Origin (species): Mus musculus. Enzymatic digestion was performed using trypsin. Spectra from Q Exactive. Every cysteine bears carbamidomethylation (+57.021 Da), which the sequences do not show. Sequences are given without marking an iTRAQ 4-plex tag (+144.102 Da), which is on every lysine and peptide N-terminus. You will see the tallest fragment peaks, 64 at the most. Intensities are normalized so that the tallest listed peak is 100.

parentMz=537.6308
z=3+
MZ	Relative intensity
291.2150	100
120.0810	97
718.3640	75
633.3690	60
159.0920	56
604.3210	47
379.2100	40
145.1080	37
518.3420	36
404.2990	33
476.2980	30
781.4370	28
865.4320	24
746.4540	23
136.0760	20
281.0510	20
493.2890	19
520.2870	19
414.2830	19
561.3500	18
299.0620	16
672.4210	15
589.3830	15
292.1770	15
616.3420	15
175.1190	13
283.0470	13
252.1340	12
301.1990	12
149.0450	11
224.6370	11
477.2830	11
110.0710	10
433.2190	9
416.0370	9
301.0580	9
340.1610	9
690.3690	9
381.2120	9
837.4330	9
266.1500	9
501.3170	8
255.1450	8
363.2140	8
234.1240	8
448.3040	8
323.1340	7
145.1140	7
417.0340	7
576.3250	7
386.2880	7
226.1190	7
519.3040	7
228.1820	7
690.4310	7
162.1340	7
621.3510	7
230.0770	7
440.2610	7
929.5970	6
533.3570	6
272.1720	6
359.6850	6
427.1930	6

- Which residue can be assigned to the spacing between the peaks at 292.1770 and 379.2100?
  Gap 87.0330: serine (S), residue mass 87.0320.

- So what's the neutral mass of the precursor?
  Multiplying (m/z − 1.00728) by 3 gives a neutral mass of 1609.871 Da.

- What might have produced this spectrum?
  FSPQNFIDNIK, probability 0.99

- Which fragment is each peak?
  291.2150 y1+, 404.2990 y2+, 518.3420 y3+, 633.3690 y4+, 746.4540 y5+, 292.1770 b1+, 379.2100 b2+, 604.3210 b4+, 718.3640 b5+, 865.4320 b6+, 386.2880 y2-H2O+, 501.3170 y3-NH3+, 616.3420 y4-NH3+, 576.3250 a4+, 690.3690 a5+, 837.4330 a6+, 226.1190 int PQ, 230.0770 int DN, 340.1610 int PQN, 427.1930 int SPQN, 120.0810 imm F, 145.1080 cleaved tag

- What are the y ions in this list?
  y1, y2, y3, y4 and y5.

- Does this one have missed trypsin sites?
  No, none.

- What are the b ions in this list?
  b1, b2, b4, b5 and b6.

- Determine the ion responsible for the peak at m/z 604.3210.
  The peak at m/z 604.3210 is b4+: the first 4 residues (FSPQ), charge 1+.